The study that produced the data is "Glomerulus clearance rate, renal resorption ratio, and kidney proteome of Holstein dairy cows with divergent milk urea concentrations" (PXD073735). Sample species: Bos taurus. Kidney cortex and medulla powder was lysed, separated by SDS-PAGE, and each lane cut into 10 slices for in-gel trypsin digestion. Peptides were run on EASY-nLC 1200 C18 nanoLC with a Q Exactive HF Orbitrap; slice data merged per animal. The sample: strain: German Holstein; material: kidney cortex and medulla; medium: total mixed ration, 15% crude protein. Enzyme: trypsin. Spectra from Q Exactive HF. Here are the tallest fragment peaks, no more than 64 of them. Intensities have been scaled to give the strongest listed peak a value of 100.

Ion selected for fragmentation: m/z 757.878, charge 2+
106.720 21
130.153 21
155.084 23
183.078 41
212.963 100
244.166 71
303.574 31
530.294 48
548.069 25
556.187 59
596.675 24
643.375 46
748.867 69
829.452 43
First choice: QAEEDLWISAQPK, 90%
Intensity explained: 61%
Bonds covered: 4 of 12
Protein: KIAA0040 (KIAA0040, A0A3Q1ML37)
Matched peaks:
m/z 244.166: y2
m/z 530.294: y5
m/z 643.375: y6
m/z 829.452: y7
m/z 183.078: b2-NH3
m/z 556.187: b5-NH3
m/z 748.867: precursor-H2O²⁺